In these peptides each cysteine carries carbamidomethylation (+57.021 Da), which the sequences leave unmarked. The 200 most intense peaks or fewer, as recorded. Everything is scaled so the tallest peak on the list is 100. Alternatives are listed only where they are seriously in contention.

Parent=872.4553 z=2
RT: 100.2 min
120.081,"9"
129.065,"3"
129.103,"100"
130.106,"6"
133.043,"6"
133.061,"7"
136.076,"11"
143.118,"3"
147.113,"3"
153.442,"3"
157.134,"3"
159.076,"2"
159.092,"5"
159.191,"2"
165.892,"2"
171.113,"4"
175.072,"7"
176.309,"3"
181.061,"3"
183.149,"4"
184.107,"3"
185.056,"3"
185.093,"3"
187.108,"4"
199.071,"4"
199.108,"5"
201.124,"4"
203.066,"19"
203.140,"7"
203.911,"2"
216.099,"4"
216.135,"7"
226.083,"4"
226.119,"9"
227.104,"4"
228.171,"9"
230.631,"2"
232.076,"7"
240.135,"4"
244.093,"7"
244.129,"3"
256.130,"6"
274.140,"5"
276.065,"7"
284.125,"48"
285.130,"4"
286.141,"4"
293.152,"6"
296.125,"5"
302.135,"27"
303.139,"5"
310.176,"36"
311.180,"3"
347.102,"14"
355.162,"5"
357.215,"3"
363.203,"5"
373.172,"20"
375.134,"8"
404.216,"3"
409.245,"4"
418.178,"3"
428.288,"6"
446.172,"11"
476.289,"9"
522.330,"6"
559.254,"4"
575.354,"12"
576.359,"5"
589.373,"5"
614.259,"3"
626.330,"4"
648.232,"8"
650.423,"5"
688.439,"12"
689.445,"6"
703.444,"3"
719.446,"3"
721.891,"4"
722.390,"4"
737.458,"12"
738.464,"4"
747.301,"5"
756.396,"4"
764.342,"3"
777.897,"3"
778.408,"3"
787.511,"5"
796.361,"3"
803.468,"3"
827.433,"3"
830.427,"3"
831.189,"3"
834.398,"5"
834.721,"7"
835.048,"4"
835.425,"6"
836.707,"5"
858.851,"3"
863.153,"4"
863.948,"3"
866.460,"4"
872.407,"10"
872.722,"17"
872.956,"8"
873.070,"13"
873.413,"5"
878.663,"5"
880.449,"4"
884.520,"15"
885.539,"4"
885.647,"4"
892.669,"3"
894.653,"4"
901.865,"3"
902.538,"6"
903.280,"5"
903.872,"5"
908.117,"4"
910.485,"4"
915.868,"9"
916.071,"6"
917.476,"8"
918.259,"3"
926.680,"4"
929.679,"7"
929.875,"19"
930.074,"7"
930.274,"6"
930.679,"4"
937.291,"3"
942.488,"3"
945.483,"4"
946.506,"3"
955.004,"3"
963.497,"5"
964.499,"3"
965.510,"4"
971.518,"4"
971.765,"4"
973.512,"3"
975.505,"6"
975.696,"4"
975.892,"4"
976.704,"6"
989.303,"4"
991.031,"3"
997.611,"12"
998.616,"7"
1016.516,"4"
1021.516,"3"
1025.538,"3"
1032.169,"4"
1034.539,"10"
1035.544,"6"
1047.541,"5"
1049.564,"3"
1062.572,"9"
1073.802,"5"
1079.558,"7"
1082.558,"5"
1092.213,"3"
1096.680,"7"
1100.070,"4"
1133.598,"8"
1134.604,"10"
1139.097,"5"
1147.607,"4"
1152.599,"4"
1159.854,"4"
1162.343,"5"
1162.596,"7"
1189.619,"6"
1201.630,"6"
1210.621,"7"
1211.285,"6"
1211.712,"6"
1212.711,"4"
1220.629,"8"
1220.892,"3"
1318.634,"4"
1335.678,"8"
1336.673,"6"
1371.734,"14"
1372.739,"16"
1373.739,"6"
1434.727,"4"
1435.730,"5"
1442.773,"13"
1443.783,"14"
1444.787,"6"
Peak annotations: y2 +KY (310.176) | y3 +V (409.245) | y4 +L (522.330) | y5 +K (650.423) | y6 +S (737.458) | y7 +F (884.520) | y8 +L (997.611) | y9 +V (1096.680) | y10 +D (1211.712) | y11 +C (1371.734) | y12 +A (1442.773) | y12++ (721.891) | b2 +DS (203.066) | b3 +V (302.135) | b4 +A (373.172) | b6 +CD (648.232) | b7 +V (747.301) | b13 (1434.727) | y2-NH3 (293.152) | y6-H2O (719.446) | b2-H2O (185.056) | b3-H2O (284.125) | b4-H2O (355.162) | b12-NH3 (1318.634) | a2 (175.072) | a3 (274.140) | precursor-NH3++ (863.948) | internal ACD (347.102) | internal FSK (363.203) | internal CDV (375.134) | internal SVAC (418.178) | internal SKLV (428.288) | internal VACD (446.172) | internal LFSK (476.289) | immonium F (120.081) | immonium C(cam) (133.043) | immonium Y (136.076) | b3-H2O isotope (285.130) | b3 isotope (303.139) | y2 isotope (311.180) | y12++ isotope (722.390) | y6 isotope (738.464) | y8 isotope (998.616) | y10 isotope (1212.711) | y11 isotope (1372.739) | y11 2nd isotope (1373.739) | b13 isotope (1435.730) | y12 isotope (1443.783) | y12 2nd isotope (1444.787)
Sequences that fit:
#1 DSVACDVLFSKLVKY (99%)
Mods: only the fixed ones | Chemical formula: C79H126N18O24S | Monoisotopic mass: 1742.8913 Da | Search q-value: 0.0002 | Measured neutral mass: 1742.896 Da

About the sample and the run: The peptides come from proteins digested with Asp-N. Which instrument and fragmentation? Orbitrap Exploris 480 and HCD.